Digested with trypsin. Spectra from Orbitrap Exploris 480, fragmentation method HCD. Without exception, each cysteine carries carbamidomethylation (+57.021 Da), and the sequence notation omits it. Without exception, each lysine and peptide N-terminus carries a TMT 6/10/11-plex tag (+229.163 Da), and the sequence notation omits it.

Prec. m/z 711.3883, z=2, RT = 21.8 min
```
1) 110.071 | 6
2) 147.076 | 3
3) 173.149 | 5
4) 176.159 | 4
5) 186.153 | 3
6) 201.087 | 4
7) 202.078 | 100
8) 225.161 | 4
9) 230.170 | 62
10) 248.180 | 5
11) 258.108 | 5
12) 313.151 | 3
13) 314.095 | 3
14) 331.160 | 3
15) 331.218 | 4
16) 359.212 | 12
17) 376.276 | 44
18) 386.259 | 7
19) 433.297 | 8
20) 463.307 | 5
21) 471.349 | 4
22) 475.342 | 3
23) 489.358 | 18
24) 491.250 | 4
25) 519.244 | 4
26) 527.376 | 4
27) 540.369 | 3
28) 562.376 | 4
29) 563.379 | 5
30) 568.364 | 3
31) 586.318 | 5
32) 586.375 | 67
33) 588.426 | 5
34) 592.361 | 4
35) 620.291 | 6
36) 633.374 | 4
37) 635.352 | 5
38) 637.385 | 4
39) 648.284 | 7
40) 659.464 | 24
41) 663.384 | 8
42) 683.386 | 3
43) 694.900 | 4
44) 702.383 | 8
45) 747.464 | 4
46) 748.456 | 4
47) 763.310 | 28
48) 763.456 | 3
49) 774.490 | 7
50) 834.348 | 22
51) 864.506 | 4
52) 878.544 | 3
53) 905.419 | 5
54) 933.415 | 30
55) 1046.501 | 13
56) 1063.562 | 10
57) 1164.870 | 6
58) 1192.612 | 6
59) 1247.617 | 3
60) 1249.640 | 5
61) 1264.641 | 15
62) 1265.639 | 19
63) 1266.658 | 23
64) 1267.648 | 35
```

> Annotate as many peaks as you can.
cleaved tag	230.170
a1	331.218
b1	359.212
y1	376.276
y2-H2O	471.349
y2	489.358
a2	491.250
b2	519.244
y3	588.426
a3	620.291
b3	648.284
y4	659.464
prec-H2O^2+	702.383
b4	763.310
y5	774.490
b5	834.348
a6	905.419
b6	933.415
b7	1046.501
y7	1063.562

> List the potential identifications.
ECEN(deam)AVIK
P(correct): 99%

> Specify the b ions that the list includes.
b1, b2, b3, b4, b5, b6 and b7.